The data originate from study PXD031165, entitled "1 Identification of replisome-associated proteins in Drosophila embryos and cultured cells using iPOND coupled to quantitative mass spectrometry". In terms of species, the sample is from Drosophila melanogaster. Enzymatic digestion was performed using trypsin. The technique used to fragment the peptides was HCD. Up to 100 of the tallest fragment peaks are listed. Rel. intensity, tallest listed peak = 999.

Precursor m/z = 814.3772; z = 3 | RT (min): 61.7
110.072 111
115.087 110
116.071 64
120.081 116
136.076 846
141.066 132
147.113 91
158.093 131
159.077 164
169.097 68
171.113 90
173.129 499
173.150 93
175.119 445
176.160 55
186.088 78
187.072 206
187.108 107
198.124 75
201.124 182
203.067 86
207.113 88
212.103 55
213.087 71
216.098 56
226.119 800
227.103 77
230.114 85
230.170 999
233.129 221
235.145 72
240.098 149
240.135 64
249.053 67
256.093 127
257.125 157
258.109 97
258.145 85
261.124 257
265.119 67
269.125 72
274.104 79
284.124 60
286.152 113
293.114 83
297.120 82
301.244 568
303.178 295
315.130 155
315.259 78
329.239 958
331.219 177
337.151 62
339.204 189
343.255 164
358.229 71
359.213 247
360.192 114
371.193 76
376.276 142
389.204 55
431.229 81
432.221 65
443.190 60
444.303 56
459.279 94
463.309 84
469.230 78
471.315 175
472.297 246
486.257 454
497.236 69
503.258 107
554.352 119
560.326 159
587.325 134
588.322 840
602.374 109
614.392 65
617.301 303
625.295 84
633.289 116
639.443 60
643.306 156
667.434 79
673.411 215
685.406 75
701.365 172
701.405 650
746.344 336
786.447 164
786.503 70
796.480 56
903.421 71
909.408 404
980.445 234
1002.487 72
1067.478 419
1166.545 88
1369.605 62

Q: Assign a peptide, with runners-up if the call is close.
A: SIGEQQPYVASDVSAYENAEQR (confident)

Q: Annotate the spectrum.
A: 136.08: Y immonium; 158.09: y1-NH3; 173.13: a2; 175.12: y1; 201.12: b2; 240.14: b3-H2O; 256.09: ASD-H2O internal; 258.15: b3; 274.10: ASD internal; 286.15: y2-NH3; 297.12: GEQ-H2O internal; 303.18: y2; 315.13: GEQ internal; 360.19: PYV internal; 431.23: PYVA internal; 432.22: y3; 443.19: GEQQ internal; 497.24: b5-H2O; 503.26: y4; 617.30: y5; 625.30: b6-H2O; 633.29: PYVASD internal; 643.31: b6; 746.34: y6; 903.42: b8; 909.41: y7; 980.45: y8; 1002.49: b9; 1067.48: y9; 1166.55: y10

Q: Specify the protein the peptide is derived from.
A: GH05406p (mRpS30, Q9VXP3), residues 450 to 471.

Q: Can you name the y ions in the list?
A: y1, y2, y3, y4, y5, y6, y7, y8, y9 and y10.

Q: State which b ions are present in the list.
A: b2, b3, b6, b8 and b9.

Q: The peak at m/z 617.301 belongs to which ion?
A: The signal at m/z 617.301 is annotated y5: the last 5 residues (NAEQR), charge 1+.